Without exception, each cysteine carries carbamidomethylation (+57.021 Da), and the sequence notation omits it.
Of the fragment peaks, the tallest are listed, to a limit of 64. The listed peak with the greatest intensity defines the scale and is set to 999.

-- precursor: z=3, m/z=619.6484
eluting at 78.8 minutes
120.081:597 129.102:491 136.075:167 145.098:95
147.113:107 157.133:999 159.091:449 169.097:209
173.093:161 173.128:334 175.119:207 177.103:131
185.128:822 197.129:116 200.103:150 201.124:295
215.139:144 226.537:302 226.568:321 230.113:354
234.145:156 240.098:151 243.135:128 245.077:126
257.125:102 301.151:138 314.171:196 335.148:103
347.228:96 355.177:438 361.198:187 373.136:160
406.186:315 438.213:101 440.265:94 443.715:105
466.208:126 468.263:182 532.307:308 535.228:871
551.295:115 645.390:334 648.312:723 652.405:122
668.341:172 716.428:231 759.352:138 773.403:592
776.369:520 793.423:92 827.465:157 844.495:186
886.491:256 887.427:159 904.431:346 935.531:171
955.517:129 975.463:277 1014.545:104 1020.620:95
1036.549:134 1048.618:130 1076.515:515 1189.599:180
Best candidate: ALEPAWITAQQIEACR
Conf.: 99%
Modifications: only the fixed ones | Molecular formula: C81H129N23O25S | Monoisotopic mass: 1855.9251 Da | Precursor error: -0.9 ppm | Intensity explained: 53% | From protein: Large ribosomal subunit protein uL16 (rplP, H9UD90) | Protein positions: 36-51 | Order not shown by the fragments: A1-L2, P4-W6
Fragment ions: y1+ 175.119, y2+ 335.148, y3+ 406.186, y4+ 535.228, y5+ 648.312, y6+ 776.369, y7+ 904.431, y8+ 975.463, y9+ 1076.515, y10+ 1189.599, b2+ 185.128, b3+ 314.171, b6+ 668.341, y7-H2O++ 443.715, a2+ 157.133, internal TA-CO 145.098, internal PA 169.097, internal TA 173.093, internal IT-H2O 197.129, internal AQ 200.103, internal IT 215.139, internal LE 243.135, internal QQ 257.125, internal TAQ 301.151, internal PAW 355.177, internal PAWI 468.263, immonium W 159.091
Likely also present: KVTTVEDIQQALGQLSK, 3+, precursor 620.01. Ions: y1+ 147.113, y2+ 234.145, y3+ 347.228, y5+ 532.307, y6+ 645.390, y7+ 716.428, b7+ 773.403, b8+ 886.491, b9+ 1014.545

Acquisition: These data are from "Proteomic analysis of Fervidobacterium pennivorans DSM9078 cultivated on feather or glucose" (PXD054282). Sampled organism(s): Fervidobacterium pennivorans DSM 9078. Recorded for this sample: strain: DSM 9078; genome: CP003260. The protease here was trypsin. MS/MS acquired on Orbitrap Exploris 480.